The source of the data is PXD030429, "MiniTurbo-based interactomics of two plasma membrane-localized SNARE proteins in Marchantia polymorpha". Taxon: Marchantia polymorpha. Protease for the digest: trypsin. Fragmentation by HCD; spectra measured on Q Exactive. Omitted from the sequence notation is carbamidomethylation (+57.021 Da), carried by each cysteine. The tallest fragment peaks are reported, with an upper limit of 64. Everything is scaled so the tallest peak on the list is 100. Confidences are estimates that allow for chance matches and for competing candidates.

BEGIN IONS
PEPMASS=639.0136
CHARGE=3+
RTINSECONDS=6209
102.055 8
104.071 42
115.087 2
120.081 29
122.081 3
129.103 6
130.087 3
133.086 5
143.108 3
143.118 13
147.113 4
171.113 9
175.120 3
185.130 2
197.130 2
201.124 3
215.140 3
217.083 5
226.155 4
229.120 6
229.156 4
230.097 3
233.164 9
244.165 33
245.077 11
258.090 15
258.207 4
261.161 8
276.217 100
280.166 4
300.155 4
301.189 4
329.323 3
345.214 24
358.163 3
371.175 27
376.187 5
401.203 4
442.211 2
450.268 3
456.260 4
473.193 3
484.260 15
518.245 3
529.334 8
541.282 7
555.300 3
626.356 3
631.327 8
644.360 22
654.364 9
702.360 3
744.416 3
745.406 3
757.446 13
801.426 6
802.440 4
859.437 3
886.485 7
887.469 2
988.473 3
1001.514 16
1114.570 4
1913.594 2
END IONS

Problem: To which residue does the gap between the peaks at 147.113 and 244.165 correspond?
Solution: The gap is 97.052, which matches proline (P), residue mass 97.053.

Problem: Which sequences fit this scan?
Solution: VAPCIIFIDEIDAITPK
Assignment confidence: very high, 99%
Could also be: n/a

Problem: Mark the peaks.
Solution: 147.113 -> y1 +K | 244.165 -> y2 +P | 345.214 -> y3 +T | 529.334 -> y5 +AI | 644.360 -> y6 +D | 757.446 -> y7 +I | 886.485 -> y8 +E | 1001.514 -> y9 +D | 631.327 -> y11 2+ +FI | 744.416 -> y13 2+ +II | 171.113 -> b2 +VA | 541.282 -> b5 +PCI | 654.364 -> b6 +I | 801.426 -> b7 +F | 129.103 -> y1-H2O | 130.087 -> y1-NH3 | 226.155 -> y2-H2O | 626.356 -> y6-H2O | 143.118 -> a2 | 300.155 -> internal-IDA | 358.163 -> internal-IDE | 371.175 -> internal-PCI | 376.187 -> internal-FID | 401.203 -> internal-DAIT | 442.211 -> internal-APCI | 484.260 -> internal-PCII | 102.055 -> E immonium | 120.081 -> F immonium